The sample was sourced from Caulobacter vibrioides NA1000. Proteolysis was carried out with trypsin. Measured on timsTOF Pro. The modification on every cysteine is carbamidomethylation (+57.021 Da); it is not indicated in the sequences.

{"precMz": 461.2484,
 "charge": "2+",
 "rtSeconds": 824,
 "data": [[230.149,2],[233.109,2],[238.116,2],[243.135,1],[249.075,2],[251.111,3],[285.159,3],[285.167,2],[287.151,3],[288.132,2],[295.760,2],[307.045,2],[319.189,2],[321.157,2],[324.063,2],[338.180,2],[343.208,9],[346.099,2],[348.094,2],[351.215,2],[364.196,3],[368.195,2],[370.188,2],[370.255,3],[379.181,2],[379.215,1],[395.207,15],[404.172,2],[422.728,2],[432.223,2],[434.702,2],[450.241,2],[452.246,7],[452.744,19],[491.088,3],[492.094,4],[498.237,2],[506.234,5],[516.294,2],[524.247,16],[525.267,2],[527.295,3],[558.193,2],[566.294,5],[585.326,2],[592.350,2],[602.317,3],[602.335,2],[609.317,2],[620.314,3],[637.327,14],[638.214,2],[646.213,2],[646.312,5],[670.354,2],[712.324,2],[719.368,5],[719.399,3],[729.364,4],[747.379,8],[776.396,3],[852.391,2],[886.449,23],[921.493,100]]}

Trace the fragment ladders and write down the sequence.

Neutral precursor mass: 920.482 Da, from m/z 461.2484 at charge 2+.

y series, reading in from the C-terminus, initial value water plus a proton (19.018):
y2 338.180: +319.162 = maybe R + Y; order not shown
y3 395.207: +57.027 = G
y4 524.247: +129.040 = E
y5 637.327: +113.080 = L/I
What remains between the final y ion and the whole peptide (MH+)? 284.16 = maybe Q + R; order not shown

b series, reading in from the N-terminus, initial value a proton (1.007):
b2 285.167: +284.160 = maybe Q + R; order not shown
b4 527.295: +242.128 = maybe E + L/I, or K + N; order not shown
b6 747.379: +220.084 = maybe G + Y; order not shown
MH+ minus water minus the last b ion: 156.10 = R

Given the precursor mass, the b ion at 747.379 and the y ion at 338.180 break bonds that are 163.06 apart: Y

So far the sequence reads <gap 284.160>LEGYR, with masses in place of the unread parts. Mass does not tell L from I, so L stands for either.

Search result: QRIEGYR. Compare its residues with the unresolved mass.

284.160 Da is QR, whose residues add up to 284.160.
Peptide mass: 920.483 Da (calculated).

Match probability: 0.99
Ions assigned: 921.493: parent; 452.744: parent-NH3^2; 524.247: y(4); 395.207: y(3); 637.327: y(5); 747.379: b(6); 452.246: parent-H2O^2; 506.234: y(4)-H2O; 566.294: b(5)-H2O; 729.364: b(6)-H2O; 620.314: y(5)-NH3; 527.295: b(4); 370.255: a(3); 776.396: y(6)-NH3; 338.180: y(2); 321.157: y(2)-NH3; 285.167: b(2)